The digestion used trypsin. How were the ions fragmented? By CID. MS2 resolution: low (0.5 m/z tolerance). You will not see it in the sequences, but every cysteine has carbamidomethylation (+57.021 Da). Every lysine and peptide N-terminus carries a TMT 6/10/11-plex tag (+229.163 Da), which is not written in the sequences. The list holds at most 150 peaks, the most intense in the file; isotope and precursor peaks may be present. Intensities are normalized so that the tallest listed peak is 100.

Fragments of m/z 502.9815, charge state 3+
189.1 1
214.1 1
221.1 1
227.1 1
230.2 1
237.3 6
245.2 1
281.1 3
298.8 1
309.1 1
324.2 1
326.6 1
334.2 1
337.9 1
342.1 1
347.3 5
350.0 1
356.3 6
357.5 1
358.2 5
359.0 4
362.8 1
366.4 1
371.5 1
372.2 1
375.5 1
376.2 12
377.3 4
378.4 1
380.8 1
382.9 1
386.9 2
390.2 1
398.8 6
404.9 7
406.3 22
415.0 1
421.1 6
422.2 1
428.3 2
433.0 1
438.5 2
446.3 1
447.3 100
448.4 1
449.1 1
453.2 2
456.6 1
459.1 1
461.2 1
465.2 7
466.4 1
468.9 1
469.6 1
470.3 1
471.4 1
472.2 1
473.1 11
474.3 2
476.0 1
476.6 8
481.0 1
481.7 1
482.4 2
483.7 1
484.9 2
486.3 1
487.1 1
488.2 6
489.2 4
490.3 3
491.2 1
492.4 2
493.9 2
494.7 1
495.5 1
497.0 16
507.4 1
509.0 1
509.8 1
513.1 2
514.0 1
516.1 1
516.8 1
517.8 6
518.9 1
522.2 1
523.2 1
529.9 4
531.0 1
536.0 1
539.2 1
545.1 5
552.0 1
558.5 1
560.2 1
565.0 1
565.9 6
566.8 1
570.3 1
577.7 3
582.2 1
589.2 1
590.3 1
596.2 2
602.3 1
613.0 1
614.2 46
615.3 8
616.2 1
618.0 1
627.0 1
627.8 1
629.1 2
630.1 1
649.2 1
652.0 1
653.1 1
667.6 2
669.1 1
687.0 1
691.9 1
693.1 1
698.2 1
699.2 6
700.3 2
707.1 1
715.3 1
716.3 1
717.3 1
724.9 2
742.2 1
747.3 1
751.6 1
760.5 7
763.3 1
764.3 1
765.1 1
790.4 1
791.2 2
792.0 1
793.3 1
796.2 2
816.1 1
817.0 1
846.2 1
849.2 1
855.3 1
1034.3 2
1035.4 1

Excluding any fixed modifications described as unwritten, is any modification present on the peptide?
No, none to report.

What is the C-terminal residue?
K (lysine).

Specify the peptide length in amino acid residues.
It has 10 residues.

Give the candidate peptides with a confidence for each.
LGLTPPPEPK (prob. 0.99)

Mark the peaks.
m/z 237.3: y2++
m/z 356.3: b5++
m/z 376.2: y1
m/z 377.3: y1 M+1
m/z 398.8: y5++
m/z 404.9: b6++
m/z 447.3: y6++
m/z 473.1: y2
m/z 474.3: y2 M+1
m/z 497.0: p-H2O+++
m/z 517.8: b8++
m/z 614.2: b4
m/z 615.3: b4 M+1
m/z 699.2: y4
m/z 700.3: y4 M+1

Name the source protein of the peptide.
U4/U6 small nuclear ribonucleoprotein Prp3 (Prpf3, Q922U1), residues 466 to 475.

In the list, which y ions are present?
y1, y2, y4, y5 and y6.

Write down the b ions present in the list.
b4, b5, b6 and b8.

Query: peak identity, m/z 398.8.
It is y5++ at m/z 398.8: the last 5 residues (PPEPK), charge 2+.